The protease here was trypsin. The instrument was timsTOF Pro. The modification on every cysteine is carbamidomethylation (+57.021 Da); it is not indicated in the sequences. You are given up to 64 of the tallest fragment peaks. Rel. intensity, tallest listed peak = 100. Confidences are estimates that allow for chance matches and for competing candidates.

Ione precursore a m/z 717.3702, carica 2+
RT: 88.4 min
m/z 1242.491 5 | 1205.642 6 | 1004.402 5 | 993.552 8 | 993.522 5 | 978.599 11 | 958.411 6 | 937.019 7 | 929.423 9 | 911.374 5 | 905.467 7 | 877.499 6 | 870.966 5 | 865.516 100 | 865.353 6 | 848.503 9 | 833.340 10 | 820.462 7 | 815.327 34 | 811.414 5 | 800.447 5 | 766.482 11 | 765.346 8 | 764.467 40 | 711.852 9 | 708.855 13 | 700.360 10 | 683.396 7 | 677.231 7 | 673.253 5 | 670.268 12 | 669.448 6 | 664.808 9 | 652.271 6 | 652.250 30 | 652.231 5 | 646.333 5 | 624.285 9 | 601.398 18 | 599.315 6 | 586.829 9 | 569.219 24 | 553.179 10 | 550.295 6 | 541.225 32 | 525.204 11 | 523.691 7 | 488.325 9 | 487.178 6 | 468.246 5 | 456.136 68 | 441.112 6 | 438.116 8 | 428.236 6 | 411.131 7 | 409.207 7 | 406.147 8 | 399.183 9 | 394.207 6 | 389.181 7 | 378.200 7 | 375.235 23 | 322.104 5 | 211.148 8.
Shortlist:
1. [-17.0265]-QDNDITYLILSR, firm
Elemental formula: C63H100N16O22; Theoretical neutral mass: 1432.7198 Da; Error: +4.2 ppm; Share of listed intensity explained: 49%; Bonds covered: 5 of 11; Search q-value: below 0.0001; Precursor neutral mass: 1432.726 Da
Marked peaks: [(375.235, "y3"), (378.200, "int ITY"), (456.136, "b4"), (541.225, "a5"), (569.219, "b5"), (601.398, "y5"), (670.268, "b6"), (708.855, "precursor-NH3^2"), (764.467, "y6"), (815.327, "b7-H2O"), (865.516, "y7"), (978.599, "y8")]